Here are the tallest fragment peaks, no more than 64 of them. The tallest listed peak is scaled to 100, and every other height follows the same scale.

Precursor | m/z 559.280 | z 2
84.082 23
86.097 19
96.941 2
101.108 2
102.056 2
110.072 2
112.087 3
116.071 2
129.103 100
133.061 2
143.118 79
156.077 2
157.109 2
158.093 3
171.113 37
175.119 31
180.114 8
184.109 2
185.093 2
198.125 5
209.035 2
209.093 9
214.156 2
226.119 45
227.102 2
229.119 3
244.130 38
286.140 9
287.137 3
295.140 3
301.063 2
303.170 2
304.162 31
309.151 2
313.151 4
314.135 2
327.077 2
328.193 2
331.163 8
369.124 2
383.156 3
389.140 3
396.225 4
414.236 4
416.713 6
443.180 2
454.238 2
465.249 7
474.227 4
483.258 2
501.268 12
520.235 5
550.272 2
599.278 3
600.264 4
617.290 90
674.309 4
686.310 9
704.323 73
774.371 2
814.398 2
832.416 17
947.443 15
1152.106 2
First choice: GLDKSPSEER
Match probability: 99%
PTMs: none | Chemical formula: C45H76N14O19 | Theoretical neutral mass: 1116.5411 Da | Bond coverage: 7 of 9 | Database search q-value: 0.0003 | Protein match: Peptidoglycan-associated protein (pal, A0A0K2GHI3) | Location: 91-100 | Taxon: Nitrospira moscoviensis | Residues whose order the peaks leave open: G1-L2, S7-E8
Fragment assignments:
mz,ion
84.082,immonium K-NH3
86.097,immonium L/I
101.108,immonium K
102.056,immonium E
112.087,immonium R-NH3
143.118,a2
157.109,y1-H2O
158.093,y1-NH3
171.113,b2
175.119,y1
185.093,internal-SP
229.119,internal-LD
244.130,internal-DK
286.140,b3
287.137,y2-NH3
304.162,y2
309.151,y5++
313.151,internal-DKS-H2O
314.135,internal-PSE
331.163,internal-DKS
396.225,b4-H2O
414.236,b4
416.713,y7++
443.180,internal-PSEE
474.227,y8++
483.258,b5-H2O
501.268,b5
520.235,y4
550.272,precursor-H2O++
599.278,y5-H2O
600.264,y5-NH3
617.290,y5
686.310,y6-H2O
704.323,y6
814.398,b8
832.416,y7
947.443,y8

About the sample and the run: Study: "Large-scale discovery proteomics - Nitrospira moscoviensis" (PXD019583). The analysed material came from Nitrospira moscoviensis. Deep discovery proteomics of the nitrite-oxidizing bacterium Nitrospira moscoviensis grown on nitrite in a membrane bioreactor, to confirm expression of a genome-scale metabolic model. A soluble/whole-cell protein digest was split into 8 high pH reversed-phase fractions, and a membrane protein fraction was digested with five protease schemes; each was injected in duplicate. The sample: strain: M-1; genome: NZ_CP011801.1; material: cells; medium: NOB mineral salts medium with nitrite; setting: membrane bioreactor, steady state; extract: membrane protein fraction (DDM solubilised). Protease used: trypsin. The experiment used Q Exactive as its mass spectrometer.